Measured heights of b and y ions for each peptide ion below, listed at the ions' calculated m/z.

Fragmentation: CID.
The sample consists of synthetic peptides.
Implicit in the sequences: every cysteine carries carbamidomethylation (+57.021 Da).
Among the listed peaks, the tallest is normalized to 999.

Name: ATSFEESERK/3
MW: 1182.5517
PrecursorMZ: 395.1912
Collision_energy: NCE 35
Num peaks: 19
147.113 15 y(1)
152.111 4 y(2)^2
173.092 82 b(2)
216.632 8 y(3)^2
260.124 16 b(3)
260.148 16 y(4)^2
303.214 18 y(2)
324.669 9 y(5)^2
389.190 999 y(6)^2
407.193 6 b(4)
432.257 18 y(3)
462.725 67 y(7)^2
506.241 366 y(8)^2
519.230 39 b(9)^2
519.289 39 y(4)
556.765 64 y(9)^2
648.331 3 y(5)
665.278 2 b(6)
777.374 2 y(6)

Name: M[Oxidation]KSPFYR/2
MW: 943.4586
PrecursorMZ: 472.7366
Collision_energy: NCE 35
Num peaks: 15
175.119 32 y(1)
276.138 353 b(2)
291.655 18 y(4)^2
304.149 2 b(5)^2
335.171 9 y(5)^2
338.182 28 y(2)
363.170 200 b(3)
399.219 17 y(6)^2
460.222 5 b(4)
485.251 25 y(3)
582.303 846 y(4)
607.291 10 b(5)
669.336 999 y(5)
770.354 34 b(6)
797.430 43 y(6)

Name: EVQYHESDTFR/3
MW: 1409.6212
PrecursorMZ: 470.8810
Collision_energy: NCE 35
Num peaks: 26
175.119 7 y(1)
212.121 12 y(3)^2
229.118 7 b(2)
269.635 6 y(4)^2
313.151 6 y(5)^2
322.187 25 y(2)
329.153 1 b(5)^2
357.177 6 b(3)
377.672 7 y(6)^2
423.235 50 y(3)
437.190 17 b(7)^2
446.201 174 y(7)^2
494.704 1 b(8)^2
520.240 3 b(4)
527.733 999 y(8)^2
538.262 54 y(4)
591.762 210 y(9)^2
618.762 1 b(10)^2
625.294 18 y(5)
641.297 2 y(10)^2
657.299 2 b(5)
754.337 6 y(6)
786.342 1 b(6)
873.374 1 b(7)
891.396 1 y(7)
1054.459 1 y(8)

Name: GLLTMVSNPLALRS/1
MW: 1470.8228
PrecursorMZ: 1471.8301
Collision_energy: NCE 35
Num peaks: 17
516.285 8 b(5)
615.353 13 b(6)
656.409 229 y(6)
702.385 11 b(7)
770.452 83 y(7)
816.428 19 b(8)
857.484 79 y(8)
913.481 15 b(9)
956.552 114 y(9)
1026.565 17 b(10)
1087.593 120 y(10)
1097.602 61 b(11)
1188.641 111 y(11)
1210.686 54 b(12)
1301.725 91 y(12)
1366.787 999 b(13)
1414.809 37 y(13)

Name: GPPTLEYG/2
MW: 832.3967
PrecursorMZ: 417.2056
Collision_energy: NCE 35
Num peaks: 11
155.081 38 b(2)
239.103 411 y(2)
252.134 64 b(3)
353.182 128 b(4)
368.145 806 y(3)
466.266 999 b(5)
582.277 94 y(5)
595.309 338 b(6)
679.330 14 y(6)
758.372 62 b(7)
776.383 4 y(7)

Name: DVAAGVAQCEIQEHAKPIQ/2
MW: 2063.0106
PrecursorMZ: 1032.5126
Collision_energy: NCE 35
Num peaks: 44
357.177 290 b(4)
357.213 290 y(3)
414.198 96 b(5)
485.308 260 y(4)
513.267 148 b(6)
532.298 3 y(9)^2
556.345 139 y(5)
584.304 102 b(7)
676.835 62 y(11)^2
693.404 246 y(6)
712.362 54 b(8)
740.864 20 y(12)^2
754.844 13 b(14)^2
776.383 200 y(13)^2
790.362 3 b(15)^2
822.447 185 y(7)
825.917 89 y(14)^2
854.410 356 b(16)^2
854.428 356 y(15)^2
872.393 94 b(9)
889.946 290 y(16)^2
902.936 86 b(17)^2
925.465 428 y(17)^2
950.505 336 y(8)
959.478 488 b(18)^2
974.999 377 y(18)^2
1001.436 91 b(10)
1063.589 173 y(9)
1114.520 137 b(11)
1192.632 167 y(10)
1242.578 74 b(12)
1352.663 380 y(11)
1371.621 118 b(13)
1480.721 228 y(12)
1508.680 190 b(14)
1551.758 548 y(13)
1579.717 302 b(15)
1650.827 44 y(14)
1707.812 999 b(16)
1707.848 999 y(15)
1778.885 16 y(16)
1804.865 1 b(17)
1849.922 3 y(17)
1917.949 5 b(18)

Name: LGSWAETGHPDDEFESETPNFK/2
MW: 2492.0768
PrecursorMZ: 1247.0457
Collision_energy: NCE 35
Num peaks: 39
408.224 13 y(3)
444.224 5 b(4)
505.277 186 y(4)
515.261 2 b(5)
576.259 2 b(11)^2
606.325 116 y(5)
644.304 11 b(6)
698.294 1 b(13)^2
735.367 24 y(6)
745.352 7 b(7)
777.833 3 y(13)^2
802.373 15 b(8)
822.399 131 y(7)
836.350 1 b(15)^2
879.866 2 b(16)^2
939.432 564 b(9)
944.387 4 b(17)^2
951.442 48 y(8)
994.911 11 b(18)^2
1036.485 9 b(10)
1043.437 5 b(19)^2
1098.510 76 y(9)
1151.512 127 b(11)
1190.504 29 y(21)^2
1227.553 144 y(10)
1266.539 141 b(12)
1342.580 137 y(11)
1395.581 75 b(13)
1457.607 34 y(12)
1542.650 53 b(14)
1554.659 999 y(13)
1671.692 151 b(15)
1691.718 106 y(14)
1748.740 142 y(15)
1758.724 26 b(16)
1849.787 128 y(16)
1887.767 158 b(17)
1978.830 24 y(17)
1988.814 222 b(18)